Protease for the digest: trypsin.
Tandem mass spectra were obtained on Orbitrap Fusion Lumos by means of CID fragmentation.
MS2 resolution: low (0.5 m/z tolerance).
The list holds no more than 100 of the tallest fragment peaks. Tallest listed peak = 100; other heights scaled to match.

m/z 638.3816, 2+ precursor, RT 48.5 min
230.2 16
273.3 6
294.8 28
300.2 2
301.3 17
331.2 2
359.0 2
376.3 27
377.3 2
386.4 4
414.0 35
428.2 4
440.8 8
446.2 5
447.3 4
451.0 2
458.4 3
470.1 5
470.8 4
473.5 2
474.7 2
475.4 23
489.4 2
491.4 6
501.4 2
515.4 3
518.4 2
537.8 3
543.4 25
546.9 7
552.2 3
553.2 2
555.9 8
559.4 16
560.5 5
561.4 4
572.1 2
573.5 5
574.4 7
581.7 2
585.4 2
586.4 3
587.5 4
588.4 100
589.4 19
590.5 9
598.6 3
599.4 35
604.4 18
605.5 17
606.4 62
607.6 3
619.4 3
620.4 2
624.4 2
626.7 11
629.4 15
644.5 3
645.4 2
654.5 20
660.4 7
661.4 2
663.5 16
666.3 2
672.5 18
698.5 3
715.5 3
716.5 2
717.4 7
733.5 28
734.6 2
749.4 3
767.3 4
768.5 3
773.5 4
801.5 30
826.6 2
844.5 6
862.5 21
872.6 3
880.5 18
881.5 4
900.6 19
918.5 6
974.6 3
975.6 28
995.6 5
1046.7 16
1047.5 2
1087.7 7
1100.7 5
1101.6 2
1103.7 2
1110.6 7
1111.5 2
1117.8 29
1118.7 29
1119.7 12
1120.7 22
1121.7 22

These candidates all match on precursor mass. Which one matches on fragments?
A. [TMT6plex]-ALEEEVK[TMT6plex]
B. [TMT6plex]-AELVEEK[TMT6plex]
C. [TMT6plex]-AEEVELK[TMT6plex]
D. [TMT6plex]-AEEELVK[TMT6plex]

(A)

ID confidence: high
Ions assigned: a1 = 273.3 | b1 = 301.3 | y1 = 376.3 | y1 13C = 377.3 | a2 = 386.4 | y2-NH3 = 458.4 | y2 = 475.4 | a3 = 515.4 | b3 = 543.4 | y3-H2O = 586.4 | y3 = 604.4 | prec-H2O^2+ = 629.4 | a4 = 644.5 | b4 = 672.5 | y4-H2O = 715.5 | y4 = 733.5 | y4 13C = 734.6 | a5 = 773.5 | b5 = 801.5 | y5-H2O = 844.5 | y5 = 862.5 | a6 = 872.6 | b6 = 900.6 | y6 = 975.6